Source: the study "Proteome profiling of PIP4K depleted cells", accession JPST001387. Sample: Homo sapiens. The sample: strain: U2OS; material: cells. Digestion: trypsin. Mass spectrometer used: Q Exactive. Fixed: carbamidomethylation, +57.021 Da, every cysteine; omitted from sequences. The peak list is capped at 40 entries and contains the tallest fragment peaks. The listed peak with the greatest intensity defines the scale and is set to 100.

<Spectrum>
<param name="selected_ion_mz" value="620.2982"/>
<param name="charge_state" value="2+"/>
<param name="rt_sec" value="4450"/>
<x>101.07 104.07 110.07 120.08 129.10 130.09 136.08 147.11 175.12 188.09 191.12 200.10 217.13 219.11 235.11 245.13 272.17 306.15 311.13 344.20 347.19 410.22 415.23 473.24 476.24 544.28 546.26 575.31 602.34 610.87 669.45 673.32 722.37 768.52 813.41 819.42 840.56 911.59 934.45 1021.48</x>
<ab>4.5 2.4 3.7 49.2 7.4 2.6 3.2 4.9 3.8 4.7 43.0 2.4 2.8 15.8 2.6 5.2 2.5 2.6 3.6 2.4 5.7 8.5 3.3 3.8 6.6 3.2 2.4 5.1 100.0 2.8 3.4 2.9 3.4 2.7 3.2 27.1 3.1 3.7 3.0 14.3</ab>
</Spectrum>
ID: AFSDPFVEAEK
Confidence: 99%
PTMs: none
Theoretical neutral mass: 1238.5819 Da
Share of listed intensity explained: 59%
Cleavages seen: 8 of 10
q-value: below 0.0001
Observed mass: 1238.582 Da
Peak assignments:
120.08	immonium F
191.12	a2
819.42	y7
219.11	b2
1021.48	y9
410.22	y7²⁺
129.10	y1-H2O
476.24	y4
347.19	y3
245.13	int PF
575.31	y5
147.11	y1
473.24	int PFVE
722.37	y6
544.28	int PFVEA
934.45	y8
673.32	int PFVEAE
217.13	int PF-CO
306.15	b3
130.09	y1-NH3
235.11	int FS
344.20	int PFV